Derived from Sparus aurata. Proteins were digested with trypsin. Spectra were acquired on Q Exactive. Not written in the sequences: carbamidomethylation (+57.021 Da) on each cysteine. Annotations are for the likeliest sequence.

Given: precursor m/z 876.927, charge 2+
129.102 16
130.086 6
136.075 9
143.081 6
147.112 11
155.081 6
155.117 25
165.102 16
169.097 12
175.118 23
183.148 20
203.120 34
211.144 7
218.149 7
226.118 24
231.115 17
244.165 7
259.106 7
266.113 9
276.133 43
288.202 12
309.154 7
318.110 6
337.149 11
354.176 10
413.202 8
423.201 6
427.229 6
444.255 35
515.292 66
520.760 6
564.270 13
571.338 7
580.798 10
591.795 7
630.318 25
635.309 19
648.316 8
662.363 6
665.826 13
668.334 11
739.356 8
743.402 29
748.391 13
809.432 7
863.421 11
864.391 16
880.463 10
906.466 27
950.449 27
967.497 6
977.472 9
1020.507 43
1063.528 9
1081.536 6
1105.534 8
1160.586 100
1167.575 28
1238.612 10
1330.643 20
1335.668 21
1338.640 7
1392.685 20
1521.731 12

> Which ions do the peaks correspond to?
b2 at 276.133; y12 at 1330.643; y1-H2O at 129.102; y8 at 864.391; y12++ at 665.826; y1 at 147.112; y9 at 977.472; b9 at 1105.534; b5 at 648.316; y13++ at 739.356; y2 at 218.149; b2-NH3 at 259.106; y1-NH3 at 130.086; b3 at 423.201

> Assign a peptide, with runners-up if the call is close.
FQFPQQITDVSEDAK (near certain, 99%)
Likely interfering peptide: AAPAHTIFASNTSSLPISDIASSTNR/3 at m/z 877.11, with b2 at 143.081; y1 at 175.118; y5 at 564.270; y6 at 635.309; b7 at 662.363; y7 at 748.391; b8 at 809.432; y8 at 863.421; b9 at 880.463; y9 at 950.449; b10 at 967.497; y10 at 1063.528; b11 at 1081.536; y11 at 1160.586